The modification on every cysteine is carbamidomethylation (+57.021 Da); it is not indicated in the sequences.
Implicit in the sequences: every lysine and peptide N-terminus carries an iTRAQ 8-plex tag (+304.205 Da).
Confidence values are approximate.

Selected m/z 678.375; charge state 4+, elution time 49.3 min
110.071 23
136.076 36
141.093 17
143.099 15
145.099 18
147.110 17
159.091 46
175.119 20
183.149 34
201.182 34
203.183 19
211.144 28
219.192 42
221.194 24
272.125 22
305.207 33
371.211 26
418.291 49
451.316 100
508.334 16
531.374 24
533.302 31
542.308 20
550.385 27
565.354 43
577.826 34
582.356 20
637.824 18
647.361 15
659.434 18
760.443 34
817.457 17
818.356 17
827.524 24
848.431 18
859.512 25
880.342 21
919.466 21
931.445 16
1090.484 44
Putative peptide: HDIAIATGAIVFNDEASMVK [likely]
Explained peaks: y(1) at 451.32; b(9)++ at 577.83; b(8)-H2O++ at 533.30; y(2) at 550.39; b(4)++ at 371.21; imm. H at 110.07; b(8)++ at 542.31

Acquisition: Taxon: Penaeus vannamei. Recorded for this sample: material: hepatopancreas; treatment: white spot syndrome virus infection; time: 12 h post infection. The protein sample was treated with trypsin for digestion. The data come from Q Exactive HF.